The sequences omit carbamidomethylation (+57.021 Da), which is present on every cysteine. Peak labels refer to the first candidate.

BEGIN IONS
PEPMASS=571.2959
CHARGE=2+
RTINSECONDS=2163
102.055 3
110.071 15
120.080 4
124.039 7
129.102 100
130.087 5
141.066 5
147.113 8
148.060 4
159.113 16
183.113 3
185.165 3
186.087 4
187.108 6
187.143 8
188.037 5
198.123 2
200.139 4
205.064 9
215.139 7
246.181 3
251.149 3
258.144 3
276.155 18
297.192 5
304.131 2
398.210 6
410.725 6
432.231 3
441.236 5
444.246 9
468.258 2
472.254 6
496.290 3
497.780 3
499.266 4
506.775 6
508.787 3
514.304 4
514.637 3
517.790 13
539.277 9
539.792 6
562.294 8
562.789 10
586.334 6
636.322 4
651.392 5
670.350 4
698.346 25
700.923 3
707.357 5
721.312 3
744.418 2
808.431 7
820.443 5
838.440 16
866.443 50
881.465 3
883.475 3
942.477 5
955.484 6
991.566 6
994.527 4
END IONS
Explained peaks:
866.443 b8
698.346 b6
276.155 y2
159.113 a2
838.440 a8
562.789 prec-NH3++
444.246 y4
562.294 prec-H2O++
808.431 y7-H2O
472.254 b4
187.108 b2
398.210 b7++
955.484 y8
297.192 internal-PAK
670.350 y6
148.060 y1
994.527 b9
102.055 E immonium
258.144 y2-H2O
Best candidate: SVERPEPAKE (0.99)
Modified residues: none
Calculated mass: 1140.5775 Da
Mass error: -0.2 ppm
Intensity explained: 40%
Bond coverage: 6 of 9
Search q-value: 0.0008
Protein match: ATP-dependent zinc metalloprotease FtsH (ftsH, A0A3E4KSY1)
Observed mass: 1140.577 Da
Specificity: one end was not made by the enzyme

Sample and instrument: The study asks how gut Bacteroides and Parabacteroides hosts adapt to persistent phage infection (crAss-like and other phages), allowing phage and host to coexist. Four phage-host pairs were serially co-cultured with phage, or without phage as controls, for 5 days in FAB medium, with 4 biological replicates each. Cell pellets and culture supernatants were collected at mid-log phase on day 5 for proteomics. Peptides were produced with trypsin as the protease. Acquisition: HCD on Orbitrap Exploris 480.